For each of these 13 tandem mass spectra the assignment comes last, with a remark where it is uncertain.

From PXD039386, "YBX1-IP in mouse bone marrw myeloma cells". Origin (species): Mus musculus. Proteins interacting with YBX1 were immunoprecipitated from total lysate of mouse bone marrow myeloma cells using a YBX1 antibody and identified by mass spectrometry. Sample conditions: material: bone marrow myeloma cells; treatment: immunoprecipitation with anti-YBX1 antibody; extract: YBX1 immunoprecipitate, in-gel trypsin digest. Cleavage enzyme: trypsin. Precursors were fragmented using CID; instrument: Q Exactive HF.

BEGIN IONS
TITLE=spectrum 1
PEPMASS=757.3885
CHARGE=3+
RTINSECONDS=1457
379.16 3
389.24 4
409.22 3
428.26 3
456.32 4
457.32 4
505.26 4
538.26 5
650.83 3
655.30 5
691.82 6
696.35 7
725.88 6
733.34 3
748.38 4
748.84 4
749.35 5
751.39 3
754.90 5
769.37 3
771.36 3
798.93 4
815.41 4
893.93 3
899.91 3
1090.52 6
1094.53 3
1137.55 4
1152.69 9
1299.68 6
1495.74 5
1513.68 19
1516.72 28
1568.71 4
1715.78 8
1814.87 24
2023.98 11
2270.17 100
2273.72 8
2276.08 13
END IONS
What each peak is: 409.22 [b4], 456.32 [y4], 538.26 [b5], 751.39 [prec-H2O^3+], 754.90 [y13^2+], 1152.69 [y10], 1568.71 [b14], 1715.78 [b15], 1814.87 [b16], 2270.17 [prec]
Best hit: AISHEHSPSD(+57.02)LEAHFVPLVK, probability 0.20; AISHEHSPSDLEAH(+57.02)FVPLVK, probability 0.10; AISHEH(+57.02)SPSDLEAHFVPLVK, probability 0.05; other, probability 0.65
Positional isomers that this scan does not fully resolve.

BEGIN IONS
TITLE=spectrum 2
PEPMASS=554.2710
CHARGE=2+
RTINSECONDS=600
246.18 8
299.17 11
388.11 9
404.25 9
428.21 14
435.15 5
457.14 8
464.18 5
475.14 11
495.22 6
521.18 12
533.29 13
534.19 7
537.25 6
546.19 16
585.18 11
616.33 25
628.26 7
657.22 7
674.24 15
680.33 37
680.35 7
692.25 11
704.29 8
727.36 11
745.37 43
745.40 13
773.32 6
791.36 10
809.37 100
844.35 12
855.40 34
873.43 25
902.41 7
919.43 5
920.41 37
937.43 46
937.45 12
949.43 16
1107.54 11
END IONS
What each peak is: 246.18 [y2], 299.17 [b2], 404.25 [y4], 428.21 [b3], 435.15 [internal-M(+15.99)ESA], 533.29 [y5], 534.19 [internal-QEM(+15.99)E], 616.33 [y6-CH4SO], 680.33 [y6], 704.29 [b5], 745.37 [y7-CH4SO], 773.32 [b6-H2O], 791.36 [y7-H2O], 809.37 [y7], 844.35 [b7-H2O], 873.43 [y8-CH4SO], 920.41 [y8-NH3], 937.43 [y8], 1107.54 [prec]
Best hit: (+57.02)-LQEM(+15.99)ESAVK, probability 0.90
Calculated mass: 1106.5278 Da
Cleavages seen: 6 of 8
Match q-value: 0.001
Organism: Mus musculus

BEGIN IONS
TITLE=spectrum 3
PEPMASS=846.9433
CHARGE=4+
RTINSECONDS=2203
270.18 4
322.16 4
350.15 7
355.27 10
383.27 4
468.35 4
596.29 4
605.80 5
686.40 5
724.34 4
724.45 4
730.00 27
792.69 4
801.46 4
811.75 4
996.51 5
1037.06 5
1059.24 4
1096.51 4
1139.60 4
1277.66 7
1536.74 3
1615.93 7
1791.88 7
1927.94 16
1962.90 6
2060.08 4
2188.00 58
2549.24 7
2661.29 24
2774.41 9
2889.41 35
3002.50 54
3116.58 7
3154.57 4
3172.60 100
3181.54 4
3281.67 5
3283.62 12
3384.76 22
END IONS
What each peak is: 270.18 [b3], 355.27 [a4], 383.27 [b4], 724.45 [b7], 1139.60 [y9], 1791.88 [y15], 2661.29 [y22], 2774.41 [y23], 2889.41 [y24], 3002.50 [y25], 3154.57 [y27-H2O], 3172.60 [y27], 3384.76 [prec]
Best hit: LVGILDILDEENRLPQPSDQH(+57.02)FTSVVHQK, probability 0.20; LVGILDILDEENRLPQPSDQHFTSVVH(+57.02)QK, probability 0.20; other, probability 0.60
Positional isomers that this scan does not fully resolve.

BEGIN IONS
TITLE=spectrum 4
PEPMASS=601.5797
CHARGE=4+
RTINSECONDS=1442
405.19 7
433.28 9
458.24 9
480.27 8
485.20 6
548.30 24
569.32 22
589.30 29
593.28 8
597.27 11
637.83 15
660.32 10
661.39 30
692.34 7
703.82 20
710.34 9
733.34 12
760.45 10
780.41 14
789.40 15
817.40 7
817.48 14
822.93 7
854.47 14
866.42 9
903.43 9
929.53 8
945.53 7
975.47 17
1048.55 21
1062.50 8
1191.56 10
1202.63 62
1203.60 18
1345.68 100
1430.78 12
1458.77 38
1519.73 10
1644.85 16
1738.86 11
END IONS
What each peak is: 433.28 [y4], 548.30 [y5], 589.30 [b10^2+], 637.83 [b11^2+], 661.39 [y6], 760.45 [y7], 817.48 [y8], 854.47 [b8], 945.53 [y9], 1048.55 [b9], 1345.68 [b12], 1430.78 [a13], 1458.77 [b13]
Best hit: RLEAELAAH(+57.02)EPAIQGVLDTGKK, probability 0.55; (+57.02)-RLEAELAAHEPAIQGVLDTGKK, probability 0.15; other, probability 0.30
Positional isomers that this scan does not fully resolve.

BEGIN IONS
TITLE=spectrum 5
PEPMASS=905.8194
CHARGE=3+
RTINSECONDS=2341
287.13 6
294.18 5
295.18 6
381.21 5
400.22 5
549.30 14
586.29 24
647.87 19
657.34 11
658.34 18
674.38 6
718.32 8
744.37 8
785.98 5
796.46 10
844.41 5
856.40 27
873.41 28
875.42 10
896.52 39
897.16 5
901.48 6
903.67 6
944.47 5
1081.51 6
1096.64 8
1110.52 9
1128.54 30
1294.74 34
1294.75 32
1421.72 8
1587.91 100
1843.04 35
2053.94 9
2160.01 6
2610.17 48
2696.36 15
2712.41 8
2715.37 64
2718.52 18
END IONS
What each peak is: 287.13 [b2], 400.22 [b3], 549.30 [internal-PGTPPV], 586.29 [b4], 647.87 [y12^2+], 657.34 [b5], 744.37 [b6], 873.41 [b7], 896.52 [y8], 1096.64 [y10], 1110.52 [b10-H2O], 1128.54 [b10], 1294.74 [y12], 1421.72 [b13], 1587.91 [y15], 1843.04 [y18]
Best hit: (+57.02)-TQLWASEPGTPPVPTSLPSQNPILK, probability 0.30; other, probability 0.70

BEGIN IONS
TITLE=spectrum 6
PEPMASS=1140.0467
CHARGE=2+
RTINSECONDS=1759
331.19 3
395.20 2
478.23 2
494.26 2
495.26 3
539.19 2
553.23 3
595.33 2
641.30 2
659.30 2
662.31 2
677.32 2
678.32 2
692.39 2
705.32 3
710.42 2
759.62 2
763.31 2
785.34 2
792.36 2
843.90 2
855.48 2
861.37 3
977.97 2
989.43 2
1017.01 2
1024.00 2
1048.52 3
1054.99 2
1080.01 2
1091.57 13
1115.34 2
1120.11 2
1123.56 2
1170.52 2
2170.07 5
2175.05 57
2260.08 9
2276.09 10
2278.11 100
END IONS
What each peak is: 331.19 [y3], 494.26 [y4], 495.26 [b5-H2O], 659.30 [b6-NH3], 692.39 [y6], 861.37 [b8-NH3], 977.97 [y17^2+], 1091.57 [y10], 1170.52 [b10-H2O]
Best hit: QPVSTYN(+0.98)SFYPTSNVVYSPK, probability 0.85; other, probability 0.15
Calculated mass: 2278.0794 Da
Cleavages seen: 5 of 19
Organism: Mus musculus

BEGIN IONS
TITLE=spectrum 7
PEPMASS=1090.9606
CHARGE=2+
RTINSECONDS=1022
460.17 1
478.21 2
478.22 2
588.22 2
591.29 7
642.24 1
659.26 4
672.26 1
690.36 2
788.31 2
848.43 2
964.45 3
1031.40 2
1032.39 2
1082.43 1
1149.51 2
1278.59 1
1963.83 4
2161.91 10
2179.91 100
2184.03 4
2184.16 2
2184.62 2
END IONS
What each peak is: 460.17 [b4], 588.22 [b5], 642.24 [b6-NH3], 659.26 [b6], 788.31 [b7], 964.45 [y8], 1031.40 [b9], 1082.43 [prec-NH3^2+]
Best hit: SEQDQAENEGEDS(+27.99)AVLM(+15.99)ER, probability 0.35; other, probability 0.65

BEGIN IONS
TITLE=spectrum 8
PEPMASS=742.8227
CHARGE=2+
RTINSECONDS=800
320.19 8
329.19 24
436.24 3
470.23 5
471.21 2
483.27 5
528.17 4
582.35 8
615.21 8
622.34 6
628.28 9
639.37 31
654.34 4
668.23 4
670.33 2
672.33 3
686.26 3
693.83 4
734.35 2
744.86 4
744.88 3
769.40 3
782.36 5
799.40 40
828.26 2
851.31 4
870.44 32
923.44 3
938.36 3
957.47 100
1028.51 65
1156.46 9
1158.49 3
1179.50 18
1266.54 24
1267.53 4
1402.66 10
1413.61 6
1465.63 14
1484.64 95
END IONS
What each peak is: 329.19 [y3], 470.23 [y9-H2O^2+], 471.21 [internal-C(+57.02)GPR], 528.17 [b5], 582.35 [y5], 615.21 [b6], 622.34 [y6-NH3], 639.37 [y6], 668.23 [b7-H2O], 782.36 [y7-NH3], 799.40 [y7], 828.26 [b8-H2O], 870.44 [y8], 957.47 [y9], 1028.51 [y10], 1156.46 [b11], 1179.50 [y11], 1266.54 [y12], 1413.61 [y13], 1484.64 [prec]
Best hit: AFSC(+47.98)ASAC(+57.02)GPRPGR, probability 0.90
Calculated mass: 1483.6296 Da
Cleavages seen: 10 of 13

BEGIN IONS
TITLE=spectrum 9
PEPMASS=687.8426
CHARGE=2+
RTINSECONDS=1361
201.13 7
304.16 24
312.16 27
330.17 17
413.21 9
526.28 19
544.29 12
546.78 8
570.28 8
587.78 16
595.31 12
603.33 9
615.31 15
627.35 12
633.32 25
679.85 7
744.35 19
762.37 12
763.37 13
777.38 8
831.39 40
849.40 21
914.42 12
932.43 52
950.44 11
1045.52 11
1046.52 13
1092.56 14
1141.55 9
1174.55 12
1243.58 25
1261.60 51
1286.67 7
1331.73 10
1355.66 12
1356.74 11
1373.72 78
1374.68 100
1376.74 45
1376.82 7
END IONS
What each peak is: -
Best hit: no peptide assigned

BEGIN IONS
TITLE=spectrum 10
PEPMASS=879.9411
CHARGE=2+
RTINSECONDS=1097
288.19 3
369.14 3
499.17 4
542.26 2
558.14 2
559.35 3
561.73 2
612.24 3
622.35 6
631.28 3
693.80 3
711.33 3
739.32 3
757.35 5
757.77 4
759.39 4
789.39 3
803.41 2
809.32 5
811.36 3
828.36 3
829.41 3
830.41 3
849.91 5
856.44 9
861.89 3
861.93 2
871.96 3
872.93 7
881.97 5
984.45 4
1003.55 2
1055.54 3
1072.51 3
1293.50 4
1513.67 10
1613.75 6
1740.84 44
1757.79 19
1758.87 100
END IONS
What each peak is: 369.14 [b3-H2O], 499.17 [b4-NH3], 559.35 [y4], 612.24 [b5-NH3], 622.35 [y10^2+], 693.80 [b11^2+], 739.32 [b6-H2O], 803.41 [y6], 811.36 [b7-NH3], 828.36 [b7], 1758.87 [prec]
Best hit: QEEELQAKDEE(+57.02)LLK, probability 0.30; other, probability 0.70

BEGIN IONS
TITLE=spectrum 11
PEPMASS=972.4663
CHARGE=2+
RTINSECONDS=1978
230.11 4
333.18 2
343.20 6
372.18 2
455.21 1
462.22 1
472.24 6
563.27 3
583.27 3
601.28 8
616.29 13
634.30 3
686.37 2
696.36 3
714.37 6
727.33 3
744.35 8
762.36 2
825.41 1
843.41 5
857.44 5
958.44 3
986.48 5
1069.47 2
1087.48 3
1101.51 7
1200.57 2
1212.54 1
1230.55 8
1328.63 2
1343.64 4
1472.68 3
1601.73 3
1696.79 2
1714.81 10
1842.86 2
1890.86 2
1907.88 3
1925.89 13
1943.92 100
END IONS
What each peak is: 230.11 [b2], 333.18 [y3], 343.20 [b3], 372.18 [internal-LEE], 455.21 [b4-NH3], 462.22 [y4], 472.24 [b4], 583.27 [b5-H2O], 601.28 [b5], 616.29 [y6], 686.37 [a6], 696.36 [b6-H2O], 714.37 [b6], 727.33 [y7-NH3], 744.35 [y7], 825.41 [b7-H2O], 843.41 [b7], 857.44 [y8], 958.44 [b8], 986.48 [y9], 1069.47 [b9-H2O], 1087.48 [b9], 1101.51 [y10], 1200.57 [b10], 1212.54 [y11-H2O], 1230.55 [y11], 1328.63 [b11], 1343.64 [y12], 1472.68 [y13], 1601.73 [y14], 1696.79 [y15-H2O], 1714.81 [y15], 1842.86 [y16], 1943.92 [prec]
Best hit: TQLEELEDELQAT(-18.01)EDAK, probability 0.65; other, probability 0.35

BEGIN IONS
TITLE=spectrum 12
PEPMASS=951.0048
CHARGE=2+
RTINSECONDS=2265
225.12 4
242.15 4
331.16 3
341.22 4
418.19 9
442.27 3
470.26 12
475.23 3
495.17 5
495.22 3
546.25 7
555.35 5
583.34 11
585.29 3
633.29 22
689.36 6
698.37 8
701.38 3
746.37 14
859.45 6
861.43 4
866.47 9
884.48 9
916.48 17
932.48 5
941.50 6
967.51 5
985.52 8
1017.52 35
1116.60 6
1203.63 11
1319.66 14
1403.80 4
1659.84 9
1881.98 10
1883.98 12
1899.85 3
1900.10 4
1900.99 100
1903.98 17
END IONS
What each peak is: 225.12 [b2-NH3], 242.15 [b2], 331.16 [y3], 341.22 [b3], 418.19 [y4], 442.27 [a4], 470.26 [b4], 546.25 [y5], 555.35 [a5], 583.34 [b5], 633.29 [y6], 698.37 [b6], 746.37 [y7], 859.45 [y8], 866.47 [b8-H2O], 884.48 [b8], 916.48 [y9], 967.51 [b9-H2O], 985.52 [b9], 1017.52 [y10], 1116.60 [y11], 1203.63 [y12], 1659.84 [y16], 1900.99 [prec]
Best hit: LQVELDSVTGLLSQSDS(-18.01)K, probability 0.40; LQVELDSVTGLLSQSD(-18.01)SK, probability 0.40; LQVELDSVTGLLSQS(-18.01)DSK, probability 0.10
Positional isomers that this scan does not fully resolve.
Organism: Mus musculus

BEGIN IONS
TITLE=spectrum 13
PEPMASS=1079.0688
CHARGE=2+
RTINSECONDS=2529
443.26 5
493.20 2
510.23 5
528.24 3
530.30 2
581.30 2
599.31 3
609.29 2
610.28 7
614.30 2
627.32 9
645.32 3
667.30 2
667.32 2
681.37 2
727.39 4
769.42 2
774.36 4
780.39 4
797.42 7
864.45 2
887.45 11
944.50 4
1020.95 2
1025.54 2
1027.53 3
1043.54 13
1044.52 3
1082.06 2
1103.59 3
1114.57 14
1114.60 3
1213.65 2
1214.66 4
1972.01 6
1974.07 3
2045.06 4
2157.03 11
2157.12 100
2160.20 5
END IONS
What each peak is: -
Best hit: not identified